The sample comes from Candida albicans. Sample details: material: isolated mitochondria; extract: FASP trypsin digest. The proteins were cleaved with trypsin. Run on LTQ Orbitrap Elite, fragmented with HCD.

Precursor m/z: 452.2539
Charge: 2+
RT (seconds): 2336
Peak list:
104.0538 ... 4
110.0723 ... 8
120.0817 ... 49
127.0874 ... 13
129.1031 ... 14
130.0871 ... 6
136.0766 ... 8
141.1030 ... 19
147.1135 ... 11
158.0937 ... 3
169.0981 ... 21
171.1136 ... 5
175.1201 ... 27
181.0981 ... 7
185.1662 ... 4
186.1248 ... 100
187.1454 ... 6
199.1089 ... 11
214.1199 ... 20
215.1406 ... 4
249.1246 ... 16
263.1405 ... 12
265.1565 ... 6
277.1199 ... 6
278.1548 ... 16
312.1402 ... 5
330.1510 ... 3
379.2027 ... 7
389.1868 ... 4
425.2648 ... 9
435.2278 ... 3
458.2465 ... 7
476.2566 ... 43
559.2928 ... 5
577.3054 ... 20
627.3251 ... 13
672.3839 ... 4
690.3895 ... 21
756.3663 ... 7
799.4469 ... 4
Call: NVITPTMK, 0.99
Mods: none; Chemical formula: C39H70N10O12S; Theoretical neutral mass: 902.4895 Da; Mass error: +4.1 ppm; Share of listed intensity explained: 58%; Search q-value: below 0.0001; Source protein: Medium-chain fatty acid-CoA ligase (FAA21, A0A1D8PJI7); Organism: Candida albicans; Precursor neutral mass: 902.493 Da; Order not shown by the fragments: N1-V2
Peak assignments: a2+ = 186.1248; y4+ = 476.2566; y6+ = 690.3895; y5+ = 577.3054; b2+ = 214.1199; y2+ = 278.1548; y1-H2O+ = 129.1031; y1+ = 147.1135; internal TP = 199.1089; y4-H2O+ = 458.2465; y3+ = 379.2027; internal TP-H2O = 181.0981; internal IT-CO = 187.1454; y1-NH3+ = 130.0871; internal TP-CO = 171.1136; internal PTM-H2O = 312.1402; y5-H2O+ = 559.2928; Imm-M = 104.0538; y6-H2O+ = 672.3839; internal IT = 215.1406; internal PTM = 330.1510